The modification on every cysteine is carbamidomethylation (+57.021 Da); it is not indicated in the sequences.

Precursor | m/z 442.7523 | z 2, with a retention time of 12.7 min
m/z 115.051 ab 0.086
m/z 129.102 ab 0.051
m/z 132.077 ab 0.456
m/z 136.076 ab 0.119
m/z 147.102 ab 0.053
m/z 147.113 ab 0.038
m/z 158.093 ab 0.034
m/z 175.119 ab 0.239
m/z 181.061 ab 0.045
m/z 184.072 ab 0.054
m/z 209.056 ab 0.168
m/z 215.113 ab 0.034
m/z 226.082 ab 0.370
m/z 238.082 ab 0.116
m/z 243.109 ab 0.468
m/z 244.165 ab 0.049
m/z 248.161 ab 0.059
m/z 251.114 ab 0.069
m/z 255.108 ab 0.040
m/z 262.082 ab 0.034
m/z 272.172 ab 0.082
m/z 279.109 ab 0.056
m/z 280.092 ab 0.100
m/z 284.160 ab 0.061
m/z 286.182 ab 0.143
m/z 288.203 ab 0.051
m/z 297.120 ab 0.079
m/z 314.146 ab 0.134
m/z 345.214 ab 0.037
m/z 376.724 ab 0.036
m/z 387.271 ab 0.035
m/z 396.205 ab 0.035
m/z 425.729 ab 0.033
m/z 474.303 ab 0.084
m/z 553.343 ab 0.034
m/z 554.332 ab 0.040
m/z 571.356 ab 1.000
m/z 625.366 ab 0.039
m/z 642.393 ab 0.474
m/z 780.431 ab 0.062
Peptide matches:
* NQAPSVLR | 99%
Modifications: none
Theoretical neutral mass: 883.4876 Da
Mass error: +2.8 ppm
Intensity explained: 65%
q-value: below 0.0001
Source protein: Flagellar associated protein (CHLRE_05g245701v5, A0A2K3DS96)
Taxon: Chlamydomonas reinhardtii
Neutral mass: 883.490 Da
Fragment matches:
y1-NH3	158.093
y1	175.119
a2	215.113
b2-NH3	226.082
b2	243.109
internal-PSV	284.160
y5²⁺	286.182
y2	288.203
b3-NH3	297.120
b3	314.146
y7-H2O²⁺	376.724
y3	387.271
y4	474.303
y5-H2O	553.343
y5-NH3	554.332
y5	571.356
y6-NH3	625.366
y6	642.393

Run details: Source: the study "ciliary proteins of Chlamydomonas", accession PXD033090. The biological material was derived from Chlamydomonas reinhardtii. The sample: strain: 21gr (CC-1690, mt+); genotype: wild type; material: cilia. The digestion used trypsin. Instrument = Q Exactive HF; fragmentation = HCD.